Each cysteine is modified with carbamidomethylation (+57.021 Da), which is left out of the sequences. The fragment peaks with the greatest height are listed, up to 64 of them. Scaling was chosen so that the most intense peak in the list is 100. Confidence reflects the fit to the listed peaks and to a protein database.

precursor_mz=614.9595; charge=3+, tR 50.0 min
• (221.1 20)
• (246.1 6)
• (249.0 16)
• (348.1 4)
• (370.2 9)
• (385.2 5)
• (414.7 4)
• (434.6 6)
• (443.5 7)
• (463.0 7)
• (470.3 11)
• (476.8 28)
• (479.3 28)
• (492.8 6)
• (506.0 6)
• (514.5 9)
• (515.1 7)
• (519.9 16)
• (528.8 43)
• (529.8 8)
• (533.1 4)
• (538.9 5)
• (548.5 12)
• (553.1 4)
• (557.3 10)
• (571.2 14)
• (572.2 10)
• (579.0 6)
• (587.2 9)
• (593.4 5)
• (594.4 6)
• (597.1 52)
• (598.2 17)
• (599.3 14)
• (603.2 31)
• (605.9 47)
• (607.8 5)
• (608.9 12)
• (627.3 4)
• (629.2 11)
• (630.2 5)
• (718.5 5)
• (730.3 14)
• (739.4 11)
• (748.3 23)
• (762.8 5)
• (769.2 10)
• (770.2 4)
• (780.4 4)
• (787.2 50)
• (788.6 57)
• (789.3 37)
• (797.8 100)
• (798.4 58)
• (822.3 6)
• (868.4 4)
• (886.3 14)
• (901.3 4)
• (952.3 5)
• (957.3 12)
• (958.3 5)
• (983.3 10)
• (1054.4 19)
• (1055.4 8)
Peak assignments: 221.1: a2, 249.0: b2, 348.1: b3, 414.7: b7(2+), 434.6: y8-H2O(2+), 470.3: b8-H2O(2+) or y12(3+), 479.3: b8(2+), 519.9: b9-H2O(2+), 528.8: b9(2+), 557.3: b10(2+), 607.8: b11(2+), 608.9: prec-H2O(3+), 629.2: y5, 630.2: y5 M+1, 730.3: y6, 739.4: y13-H2O(2+), 748.3: y13(2+), 769.2: y7-H2O, 770.2: y7-H2O M+1, 787.2: y7, 797.8: y14(2+), 886.3: y8, 957.3: b8, 958.3: b8 M+1
Leading candidate: TFVSHQQEVGTGYFDK
Estimated confidence: very high
Mods: none
Calculated mass: 1841.8584 Da
Error: -1.0 ppm
Cleavages seen: 7 of 15
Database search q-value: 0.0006
Source protein: Isocitrate lyase (aceA, P0A9G6)
Neutral mass: 1841.857 Da
Termini: one end was not made by the enzyme
Residues whose order the peaks leave open: T1-F2, S4-Q7, G12-K16

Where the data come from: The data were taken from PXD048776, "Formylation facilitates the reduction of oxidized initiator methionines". Source organism: Escherichia coli. Recorded for this sample: method: C18 nanoLC, Orbitrap Fusion Lumos, positive mode, DDA CID. The protease used was trypsin. These are CID spectra. MS2 resolution: low (0.5 m/z tolerance).